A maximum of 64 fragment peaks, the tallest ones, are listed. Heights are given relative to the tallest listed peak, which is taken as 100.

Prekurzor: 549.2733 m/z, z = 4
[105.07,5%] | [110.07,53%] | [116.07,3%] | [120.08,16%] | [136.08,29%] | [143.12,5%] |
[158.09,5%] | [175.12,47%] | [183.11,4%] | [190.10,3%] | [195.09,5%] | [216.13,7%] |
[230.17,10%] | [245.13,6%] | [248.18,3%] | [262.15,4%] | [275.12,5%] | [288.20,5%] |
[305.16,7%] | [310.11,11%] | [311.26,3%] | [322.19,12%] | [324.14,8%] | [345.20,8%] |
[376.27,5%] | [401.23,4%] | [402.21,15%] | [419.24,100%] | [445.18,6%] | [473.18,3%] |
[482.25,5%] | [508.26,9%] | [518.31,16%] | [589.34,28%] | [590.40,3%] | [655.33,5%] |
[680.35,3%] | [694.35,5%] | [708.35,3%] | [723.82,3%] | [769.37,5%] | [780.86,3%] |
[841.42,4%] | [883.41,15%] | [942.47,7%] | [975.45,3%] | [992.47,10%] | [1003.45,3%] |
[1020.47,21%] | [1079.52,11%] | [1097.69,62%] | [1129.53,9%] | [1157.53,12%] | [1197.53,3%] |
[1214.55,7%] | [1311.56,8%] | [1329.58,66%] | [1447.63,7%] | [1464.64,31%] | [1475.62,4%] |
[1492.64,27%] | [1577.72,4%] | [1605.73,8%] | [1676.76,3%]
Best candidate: [+229.1629]-DYFNNHHGDYLAVPFR - 0.99
Molecular formula: C99[13C]4H141N26[15N]O27; Backbone bonds with an ion: 15 of 15; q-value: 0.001
Peak annotations: 110.07 (H immonium) | 120.08 (F immonium) | 136.08 (Y immonium) | 158.09 (y1-NH3) | 175.12 (y1) | 195.09 (internal HG) | 230.17 (tag ion) | 245.13 (internal PF) | 275.12 (internal HH) | 305.16 (y2-NH3) | 310.11 (internal HGD) | 322.19 (y2) | 345.20 (b1) | 401.23 (y3-H2O) | 402.21 (y3-NH3) | 419.24 (y3) | 473.18 (internal HGDY) | 508.26 (b2) | 518.31 (y4) | 589.34 (y5) | 655.33 (b3) | 769.37 (b4) | 883.41 (b5) | 992.47 (a6) | 1003.45 (b6-NH3) | 1020.47 (b6) | 1129.53 (a7) | 1157.53 (b7) | 1197.53 (b8-NH3) | 1214.55 (b8) | 1311.56 (b9-H2O) | 1329.58 (b9) | 1464.64 (a10) | 1475.62 (b10-NH3) | 1492.64 (b10) | 1577.72 (a11) | 1605.73 (b11) | 1676.76 (b12)

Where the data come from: This one is from Nematostella vectensis. Sample conditions: material: decellularized mesoglea (extracellular matrix). Protein digestion was performed with trypsin. Measurements were performed with Q Exactive as the instrument.